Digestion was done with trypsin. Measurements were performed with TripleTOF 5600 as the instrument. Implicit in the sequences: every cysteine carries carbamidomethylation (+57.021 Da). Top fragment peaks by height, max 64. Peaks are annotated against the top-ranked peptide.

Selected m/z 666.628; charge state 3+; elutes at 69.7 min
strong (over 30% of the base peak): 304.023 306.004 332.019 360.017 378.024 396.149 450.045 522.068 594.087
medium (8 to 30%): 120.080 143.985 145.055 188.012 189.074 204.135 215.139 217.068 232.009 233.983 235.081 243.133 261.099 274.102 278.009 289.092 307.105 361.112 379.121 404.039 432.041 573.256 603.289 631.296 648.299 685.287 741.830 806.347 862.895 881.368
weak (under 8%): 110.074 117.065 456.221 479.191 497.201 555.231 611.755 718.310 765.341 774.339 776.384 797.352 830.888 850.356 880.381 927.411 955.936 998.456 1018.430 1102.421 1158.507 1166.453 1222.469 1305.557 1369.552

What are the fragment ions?
Imm-H (110.074) | a_2 (117.065) | Imm-F (120.080) | y_2 (204.135) | b_3 (274.102) | y_4 (456.221) | y_5 (603.289) | y_10(2+) (611.755) | y_11(2+) (685.287) | y_6 (718.310) | y_12(2+) (741.830) | b_7 (776.384) | y_13-H2O(2+) (797.352) | y_13(2+) (806.347) | y_14-CH4SO(2+) (830.888) | y_14(2+) (862.895) | y_7 (881.368) | y_15(2+) (927.411) | y_16(2+) (955.936) | y_8 (1018.430) | y_11-CH4SO (1305.557) | y_11 (1369.552)

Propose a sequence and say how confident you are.
SGELEIFGM[Oxidation]HYDFHDGK - 0.99

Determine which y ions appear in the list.
y2, y4, y5, y6, y7, y8, y10, y11, y12, y13, y14, y15 and y16.